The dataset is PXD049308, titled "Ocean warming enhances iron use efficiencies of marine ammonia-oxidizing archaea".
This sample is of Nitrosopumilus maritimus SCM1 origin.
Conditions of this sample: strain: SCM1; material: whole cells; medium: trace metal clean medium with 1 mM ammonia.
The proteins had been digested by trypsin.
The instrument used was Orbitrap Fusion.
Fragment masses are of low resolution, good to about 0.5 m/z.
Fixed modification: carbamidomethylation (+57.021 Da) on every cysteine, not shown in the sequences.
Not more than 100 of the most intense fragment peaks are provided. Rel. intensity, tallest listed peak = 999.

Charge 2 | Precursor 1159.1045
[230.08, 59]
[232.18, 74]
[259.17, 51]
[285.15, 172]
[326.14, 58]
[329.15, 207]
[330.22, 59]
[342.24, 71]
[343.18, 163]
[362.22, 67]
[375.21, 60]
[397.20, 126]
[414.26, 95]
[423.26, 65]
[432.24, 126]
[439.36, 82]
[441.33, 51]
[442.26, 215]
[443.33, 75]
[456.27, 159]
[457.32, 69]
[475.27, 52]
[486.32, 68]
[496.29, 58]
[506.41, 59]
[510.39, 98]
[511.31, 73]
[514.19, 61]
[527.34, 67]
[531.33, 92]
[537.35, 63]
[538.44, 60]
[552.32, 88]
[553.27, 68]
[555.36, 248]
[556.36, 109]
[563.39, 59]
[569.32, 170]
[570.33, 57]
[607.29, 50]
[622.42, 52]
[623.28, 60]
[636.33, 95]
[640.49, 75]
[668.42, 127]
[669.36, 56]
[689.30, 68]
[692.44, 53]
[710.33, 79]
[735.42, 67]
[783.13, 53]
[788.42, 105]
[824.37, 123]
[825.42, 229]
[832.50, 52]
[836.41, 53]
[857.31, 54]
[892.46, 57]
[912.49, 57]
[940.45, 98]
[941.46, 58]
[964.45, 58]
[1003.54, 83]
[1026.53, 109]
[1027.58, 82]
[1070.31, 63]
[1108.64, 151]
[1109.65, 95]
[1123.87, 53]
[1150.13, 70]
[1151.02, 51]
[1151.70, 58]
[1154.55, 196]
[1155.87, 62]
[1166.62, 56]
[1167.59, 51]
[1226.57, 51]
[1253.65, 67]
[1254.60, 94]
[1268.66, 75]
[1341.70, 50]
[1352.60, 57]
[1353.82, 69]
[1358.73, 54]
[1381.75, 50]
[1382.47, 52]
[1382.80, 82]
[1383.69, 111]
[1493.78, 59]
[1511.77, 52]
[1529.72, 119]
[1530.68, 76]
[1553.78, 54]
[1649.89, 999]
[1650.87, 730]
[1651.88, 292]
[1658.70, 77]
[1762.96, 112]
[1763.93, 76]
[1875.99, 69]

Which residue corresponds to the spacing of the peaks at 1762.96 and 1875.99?
Measured gap 113.03 versus residue mass 113.08: a match to leucine or isoleucine (L/I).

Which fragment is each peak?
{"232.18": "y2 +GR", "710.33": "y6", "825.42": "y7 +D", "940.45": "y8 +D", "1154.55": "y10 +TI", "1253.65": "y11 +V", "1649.89": "y15", "1762.96": "y16 +L", "1875.99": "y17 +L", "329.15": "b3 +VND", "442.26": "b4 +I", "555.36": "b5 +L", "668.42": "b6 +L", "836.41": "b8 +PA", "692.44": "y6-H2O", "537.35": "b5-H2O", "414.26": "a4", "527.34": "a5", "640.49": "a6", "1150.13": "parent-H2O++", "556.36": "b5 isotope", "669.36": "b6 isotope", "941.46": "y8 isotope", "1650.87": "y15 isotope", "1763.93": "y16 isotope"}

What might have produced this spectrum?
VNDILLPAEVVTIDDYSLDGR
Confidence: 99%
Lower-ranked matches: none in contention

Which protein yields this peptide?
Uncharacterized protein (Nmar_1676, A9A2P5), residues 253 to 273.

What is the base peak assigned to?
m/z 1649.89 is assigned as y15, that is, the last 15 residues (PAEVVTIDDYSLDGR), charge 1+.